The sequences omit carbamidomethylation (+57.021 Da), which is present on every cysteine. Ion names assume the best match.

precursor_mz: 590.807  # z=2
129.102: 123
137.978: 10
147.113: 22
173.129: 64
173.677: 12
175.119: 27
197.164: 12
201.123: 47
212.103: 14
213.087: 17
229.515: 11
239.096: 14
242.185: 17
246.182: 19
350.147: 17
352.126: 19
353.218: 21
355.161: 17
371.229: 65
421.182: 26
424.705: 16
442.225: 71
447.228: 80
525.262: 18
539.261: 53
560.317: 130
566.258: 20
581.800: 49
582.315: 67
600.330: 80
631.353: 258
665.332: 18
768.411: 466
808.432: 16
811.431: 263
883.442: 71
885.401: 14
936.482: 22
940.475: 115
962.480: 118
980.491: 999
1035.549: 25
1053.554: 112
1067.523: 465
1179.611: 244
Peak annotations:
y1 +R 175.119
y4 +SGQ 447.228
y5 +L 560.317
y6 +A 631.353
y7 +H 768.411
y8 +D 883.442
y8 2+ 442.225
y9 +P 980.491
y10 +S 1067.523
b2 +IS 201.123
y9-H2O 962.480
y10-H2O 2+ 525.262
a2 173.129
prec-H2O 2+ 581.800
internal PD 213.087
internal PDH 350.147
internal PDHA 421.182
Putative peptide: ISPDHALSGQR - secure, 99%
Modifications: none; Intensity explained: 67%; Bonds covered: 8 of 10; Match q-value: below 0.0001

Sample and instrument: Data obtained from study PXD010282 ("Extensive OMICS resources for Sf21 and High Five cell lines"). Organisms in this study: Spodoptera frugiperda and Trichoplusia ni. Conditions of this sample: strain: High Five; material: cells; extract: tryptic peptides, high pH reversed-phase prefractionated; method: MaxQuant Andromeda peak list, HCD FTMS. Proteins were proteolysed with trypsin. The peak lists were processed by MaxQuant, which moves fragments of known charge to their 1+ m/z.